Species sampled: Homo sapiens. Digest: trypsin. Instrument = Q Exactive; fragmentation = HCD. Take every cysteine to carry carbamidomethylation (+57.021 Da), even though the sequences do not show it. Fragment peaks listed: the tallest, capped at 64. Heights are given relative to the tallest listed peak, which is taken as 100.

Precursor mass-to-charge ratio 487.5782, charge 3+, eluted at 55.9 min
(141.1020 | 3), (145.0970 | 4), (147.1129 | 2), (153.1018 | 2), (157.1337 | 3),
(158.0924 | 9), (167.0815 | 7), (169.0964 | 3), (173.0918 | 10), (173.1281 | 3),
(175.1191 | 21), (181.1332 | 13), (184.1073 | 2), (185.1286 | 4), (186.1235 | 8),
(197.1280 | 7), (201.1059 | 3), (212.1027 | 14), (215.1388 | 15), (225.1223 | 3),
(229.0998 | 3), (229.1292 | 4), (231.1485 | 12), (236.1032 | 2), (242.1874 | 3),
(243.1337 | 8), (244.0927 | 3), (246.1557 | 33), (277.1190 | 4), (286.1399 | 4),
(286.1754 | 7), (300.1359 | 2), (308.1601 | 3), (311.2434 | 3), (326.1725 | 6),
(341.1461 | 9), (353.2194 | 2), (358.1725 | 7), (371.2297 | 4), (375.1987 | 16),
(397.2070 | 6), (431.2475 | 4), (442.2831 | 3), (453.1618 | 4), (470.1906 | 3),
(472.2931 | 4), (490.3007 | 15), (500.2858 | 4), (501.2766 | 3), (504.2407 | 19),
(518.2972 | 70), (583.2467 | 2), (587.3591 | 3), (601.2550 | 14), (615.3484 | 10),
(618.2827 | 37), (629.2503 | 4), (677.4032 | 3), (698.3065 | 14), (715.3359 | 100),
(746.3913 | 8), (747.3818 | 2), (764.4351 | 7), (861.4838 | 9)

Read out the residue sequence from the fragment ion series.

The precursor, m/z 487.5782 with charge state 3+, has neutral mass 1459.713 Da.

y-ion ladder, read starting at the C-terminus, from H2O plus a proton (19.018):
y1 175.1191: +156.1013 = R
y2 246.1557: +71.0366 = A
y3 375.1987: +129.0430 = E
y4 504.2407: +129.0420 = E
y5 618.2827: +114.0420 = N
y6 715.3359: +97.0532 = P
Last y ion to whole peptide (MH+): 745.38 = a gap (residues unknown)

For the b series, read from the N-terminus and start from a proton (1.007):
b2 242.1874: +241.1801 = tentatively K + L/I, order unknown
b3 371.2297: +129.0423 = E
b4 518.2972: +147.0675 = F
b5 615.3484: +97.0512 = P
b6 746.3913: +131.0429 = M

Together the steps give {241.1801}EFPMPNEEAR, with each open stretch written as its mass.

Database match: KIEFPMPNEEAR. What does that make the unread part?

241.1801: KI, 241.179 by calculation
Calculated mass 1459.713 Da; observed 1459.713 Da.

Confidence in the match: 0.99
Fragment matches: y1-NH3 at 158.0924; y1 at 175.1191; int PN-CO at 184.1073; int PM-CO at 201.1059; int PN at 212.1027; int IE-CO at 215.1388; int IE-H2O at 225.1223; int PM at 229.0998; y2-NH3 at 229.1292; b2 at 242.1874; int IE at 243.1337; int NE at 244.0927; y2 at 246.1557; int EF at 277.1190; int PNE at 341.1461; b3-H2O at 353.2194; y6 2+ at 358.1725; b3 at 371.2297; y3 at 375.1987; int PNEE at 470.1906; a4 at 490.3007; b4-H2O at 500.2858; y4 at 504.2407; b4 at 518.2972; a5 at 587.3591; y5-NH3 at 601.2550; b5 at 615.3484; y5 at 618.2827; y6-NH3 at 698.3065; y6 at 715.3359; b6 at 746.3913